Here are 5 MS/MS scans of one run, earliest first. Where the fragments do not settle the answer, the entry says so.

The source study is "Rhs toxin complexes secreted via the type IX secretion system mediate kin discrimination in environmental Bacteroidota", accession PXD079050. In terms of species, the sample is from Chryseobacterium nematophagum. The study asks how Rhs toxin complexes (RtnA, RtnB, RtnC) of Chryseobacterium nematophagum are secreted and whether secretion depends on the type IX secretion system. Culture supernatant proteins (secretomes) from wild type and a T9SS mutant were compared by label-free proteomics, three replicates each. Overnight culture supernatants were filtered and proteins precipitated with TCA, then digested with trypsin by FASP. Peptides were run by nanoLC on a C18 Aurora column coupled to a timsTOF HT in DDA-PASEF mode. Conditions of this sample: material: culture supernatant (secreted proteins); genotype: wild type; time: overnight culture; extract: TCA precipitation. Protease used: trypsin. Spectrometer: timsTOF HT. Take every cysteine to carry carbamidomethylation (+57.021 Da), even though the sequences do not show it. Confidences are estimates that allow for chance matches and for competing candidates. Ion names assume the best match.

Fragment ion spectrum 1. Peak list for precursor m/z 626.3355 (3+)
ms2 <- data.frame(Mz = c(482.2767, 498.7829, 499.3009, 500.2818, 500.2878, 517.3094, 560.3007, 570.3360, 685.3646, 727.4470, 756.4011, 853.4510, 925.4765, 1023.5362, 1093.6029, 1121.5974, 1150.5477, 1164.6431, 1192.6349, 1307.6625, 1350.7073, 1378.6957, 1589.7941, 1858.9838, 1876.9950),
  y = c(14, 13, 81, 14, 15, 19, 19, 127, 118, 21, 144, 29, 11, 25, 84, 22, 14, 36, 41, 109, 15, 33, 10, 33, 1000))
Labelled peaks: y4 = 499.30; y5 +A = 570.34; y6 +D = 685.36; y7 +A = 756.40; y8 +P = 853.45; y11 +EN(-17.03)A = 1150.55; b4 = 500.28; b6 +KV = 727.45; b10 = 1121.60; b11 +A = 1192.63; b12 +D = 1307.66; b13 +A = 1378.70; b15 +PN = 1589.79; b4-H2O = 482.28; a10 = 1093.60; a11 = 1164.64; a13 = 1350.71; prec = 1877.00
Top candidate: IRTEKVEN(-17.03)APADAPNIR
Certainty: 70%

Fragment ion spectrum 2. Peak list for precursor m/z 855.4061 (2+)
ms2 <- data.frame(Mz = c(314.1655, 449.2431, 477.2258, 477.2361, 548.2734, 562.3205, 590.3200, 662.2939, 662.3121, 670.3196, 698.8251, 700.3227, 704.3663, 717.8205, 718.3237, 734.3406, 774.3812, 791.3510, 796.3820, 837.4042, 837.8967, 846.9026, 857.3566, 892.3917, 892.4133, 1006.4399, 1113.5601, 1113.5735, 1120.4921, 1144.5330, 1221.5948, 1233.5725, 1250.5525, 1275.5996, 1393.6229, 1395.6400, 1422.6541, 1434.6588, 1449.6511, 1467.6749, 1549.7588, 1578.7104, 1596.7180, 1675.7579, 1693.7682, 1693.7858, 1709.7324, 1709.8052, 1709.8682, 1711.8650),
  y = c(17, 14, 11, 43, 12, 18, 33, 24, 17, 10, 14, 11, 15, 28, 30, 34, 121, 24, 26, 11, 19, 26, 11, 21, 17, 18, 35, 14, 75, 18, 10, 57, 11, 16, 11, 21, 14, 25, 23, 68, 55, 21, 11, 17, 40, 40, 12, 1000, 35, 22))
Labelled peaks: y6 = 548.27; y7 +N = 662.31; y8 +Q(+0.98) = 791.35; y9 +T = 892.39; y10 +N = 1006.44; y11 +N = 1120.49; y12 +I = 1233.57; y13++ +Y = 698.83; y14 +A = 1467.67; y14++ = 734.34; y15 +E = 1596.72; b3 +LEA = 314.17; b4 +Y = 477.24; b5 +I = 590.32; b6 +N = 704.37; b14 = 1434.66; y14-H2O = 1449.65; y15-H2O = 1578.71; b10-H2O = 1144.53; a4 = 449.24; prec-NH3++ = 846.90; prec = 1709.81
Top candidate: LEAYINNTQ(+0.98)NGGSAEK
Certainty: 80%
Other contenders: LEAYINNTQN(+0.98)GGSAEK, probability 20%
The doubt is over which residue is modified.

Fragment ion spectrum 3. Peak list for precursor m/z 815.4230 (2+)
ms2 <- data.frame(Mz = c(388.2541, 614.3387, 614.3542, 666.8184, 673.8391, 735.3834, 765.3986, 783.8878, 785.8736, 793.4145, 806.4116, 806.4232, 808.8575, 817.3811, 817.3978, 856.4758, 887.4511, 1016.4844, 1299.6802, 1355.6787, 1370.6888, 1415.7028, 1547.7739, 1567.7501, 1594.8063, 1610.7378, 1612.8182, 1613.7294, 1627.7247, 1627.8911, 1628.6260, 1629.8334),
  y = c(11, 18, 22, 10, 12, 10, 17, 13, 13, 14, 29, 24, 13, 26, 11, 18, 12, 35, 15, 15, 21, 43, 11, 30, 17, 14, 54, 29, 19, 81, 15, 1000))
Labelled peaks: y3 +IQK = 388.25; y5 +PE = 614.35; y7 +IE = 856.48; y12 = 1415.70; b8 = 887.45; b9 +E = 1016.48; b12 +PEI = 1355.68; prec-H2O++ = 806.41; prec = 1629.83
Top candidate: TIN(+0.98)DNSKIEPEIQK
Certainty: 60%
Other contenders: TINDN(+0.98)SKIEPEIQK, probability 25%
The doubt is over which residue is modified.
Protein match: Glutamine--fructose-6-phosphate aminotransferase [isomerizing] (glmS, A0A3M7TI62)
Location: 229-242
Taxon: Chryseobacterium nematophagum

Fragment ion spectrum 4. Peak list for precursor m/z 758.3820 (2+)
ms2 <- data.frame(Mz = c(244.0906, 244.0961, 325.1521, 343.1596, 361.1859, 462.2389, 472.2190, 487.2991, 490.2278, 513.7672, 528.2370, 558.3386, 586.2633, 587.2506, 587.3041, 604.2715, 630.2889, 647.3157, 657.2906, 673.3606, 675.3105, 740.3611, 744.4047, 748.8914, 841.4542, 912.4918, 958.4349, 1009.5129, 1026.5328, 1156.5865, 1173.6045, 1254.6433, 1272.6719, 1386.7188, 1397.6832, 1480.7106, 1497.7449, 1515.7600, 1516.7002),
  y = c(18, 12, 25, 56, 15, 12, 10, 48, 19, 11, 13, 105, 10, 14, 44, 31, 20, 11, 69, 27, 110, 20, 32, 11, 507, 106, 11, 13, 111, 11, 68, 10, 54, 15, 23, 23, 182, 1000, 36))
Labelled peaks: y4 = 487.30; y5 +A = 558.34; y6 +D = 673.36; y7 +A = 744.40; y8 +P = 841.45; y9 +A = 912.49; y10 +N = 1026.53; y10++ = 513.77; y11 +F = 1173.60; y11++ = 587.30; y12 +V = 1272.67; y13 +N = 1386.72; b2 +EN = 244.09; b3 +V = 343.16; b4 +F = 490.23; b5 +N = 604.27; b6 +A = 675.31; b9 +PAD = 958.43; y10-NH3 = 1009.51; y11-NH3 = 1156.59; y12-H2O = 1254.64; b3-H2O = 325.15; b4-H2O = 472.22; b5-H2O = 586.26; b5-NH3 = 587.25; b6-H2O = 657.29; a4 = 462.24; a6 = 647.32; prec = 1515.76; internal NVF = 361.19
Top candidate: ENVFNAPADAPSKR
Certainty: 99%
Precursor mass error: +1.1 ppm
Order taken from the database: P11-R14

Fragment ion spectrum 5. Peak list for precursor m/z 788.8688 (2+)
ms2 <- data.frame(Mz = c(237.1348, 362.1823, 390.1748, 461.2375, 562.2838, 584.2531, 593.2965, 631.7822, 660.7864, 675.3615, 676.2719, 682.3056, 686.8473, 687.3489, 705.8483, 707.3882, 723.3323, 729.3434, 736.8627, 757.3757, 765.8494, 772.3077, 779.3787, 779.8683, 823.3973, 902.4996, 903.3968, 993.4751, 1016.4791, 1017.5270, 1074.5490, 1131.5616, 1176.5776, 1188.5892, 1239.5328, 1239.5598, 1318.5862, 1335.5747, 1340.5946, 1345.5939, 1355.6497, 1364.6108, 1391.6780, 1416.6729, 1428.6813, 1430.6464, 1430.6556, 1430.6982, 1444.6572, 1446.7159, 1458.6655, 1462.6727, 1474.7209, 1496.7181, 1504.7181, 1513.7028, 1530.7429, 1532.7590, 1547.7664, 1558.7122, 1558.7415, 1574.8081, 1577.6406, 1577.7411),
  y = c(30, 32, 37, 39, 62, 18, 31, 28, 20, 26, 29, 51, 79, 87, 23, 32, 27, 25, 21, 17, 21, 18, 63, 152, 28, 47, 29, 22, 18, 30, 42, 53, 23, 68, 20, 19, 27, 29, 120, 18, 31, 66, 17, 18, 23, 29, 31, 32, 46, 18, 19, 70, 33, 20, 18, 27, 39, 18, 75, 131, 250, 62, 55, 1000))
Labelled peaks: y7 = 707.39; y10 +GNN(+0.98) = 993.48; y12 +MD = 1239.53; y13 +T = 1340.59; b2 +HV = 237.13; b5 +TMD = 584.25; b13 = 1345.59; prec-H2O++ = 779.87
Top candidate: HVTMDGNN(+0.98)LGFTGGR
Certainty: 30%
Other contenders: HVTMDGN(+0.98)NLGFTGGR, probability 20%
The doubt is over which residue is modified.